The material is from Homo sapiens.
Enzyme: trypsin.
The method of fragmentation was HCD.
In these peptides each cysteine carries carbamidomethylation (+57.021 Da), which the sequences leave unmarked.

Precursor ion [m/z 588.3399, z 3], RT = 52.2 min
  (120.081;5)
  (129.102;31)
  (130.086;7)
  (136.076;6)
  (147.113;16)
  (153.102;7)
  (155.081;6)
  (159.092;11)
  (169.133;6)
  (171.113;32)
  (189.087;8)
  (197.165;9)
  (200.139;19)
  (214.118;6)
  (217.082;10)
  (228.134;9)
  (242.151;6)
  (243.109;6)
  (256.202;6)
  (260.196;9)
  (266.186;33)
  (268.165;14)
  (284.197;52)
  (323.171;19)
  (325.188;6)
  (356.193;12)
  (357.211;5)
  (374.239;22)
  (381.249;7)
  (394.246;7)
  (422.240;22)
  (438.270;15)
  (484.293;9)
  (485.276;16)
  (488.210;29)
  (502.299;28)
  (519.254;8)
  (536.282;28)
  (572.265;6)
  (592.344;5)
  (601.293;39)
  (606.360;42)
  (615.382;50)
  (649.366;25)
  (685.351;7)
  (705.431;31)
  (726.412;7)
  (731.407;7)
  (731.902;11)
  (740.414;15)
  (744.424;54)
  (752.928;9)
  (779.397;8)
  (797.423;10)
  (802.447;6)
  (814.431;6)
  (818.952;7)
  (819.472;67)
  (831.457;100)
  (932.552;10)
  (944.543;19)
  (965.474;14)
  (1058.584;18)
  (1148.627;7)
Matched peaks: y(1) 147.113; y(2) 260.196; y(3) 374.239; y(4) 502.299; y(5) 615.382; y(6) 744.424; y(7) 831.457; y(8) 944.543; y(9) 1058.584; y(14)^2 740.414; b(1) 171.113; b(2) 284.197; b(3) 381.249; b(4) 438.270; b(5)^2 268.165; b(6) 606.360; b(7) 705.431; b(8) 819.472; b(9) 932.552; b(11) 1148.627; y(1)-18 129.102; y(1)-17 130.086; y(3)-17 357.211; y(4)-17 485.276; y(6)-18 726.412; y(7)-17 814.431; y(14)-18^2 731.407; y(14)-17^2 731.902; b(2)-18 266.186; b(8)-17 802.447; a(2) 256.202; int. PG 155.081; int. SE-28 189.087; int. NL-28 200.139; int. VN 214.118; int. SE 217.082; int. NL 228.134; int. IQ 242.151; int. QN 243.109; int. PGPA 323.171; int. GPAV 325.188; int. IQN 356.193; int. PGPAV 422.240; int. PGPAVN 536.282
Best candidate: (ac)-KLPGPAVNLSEIQNIK [0.99]
Elemental formula: C79H135N21O24; Precursor error: -0.6 ppm; Bonds covered: 15 of 15; Source protein: Small muscular protein (SMPX, Q9UHP9); Taxon: Homo sapiens; Neutral mass: 1761.998 Da; Order not fixed by the main ion series: none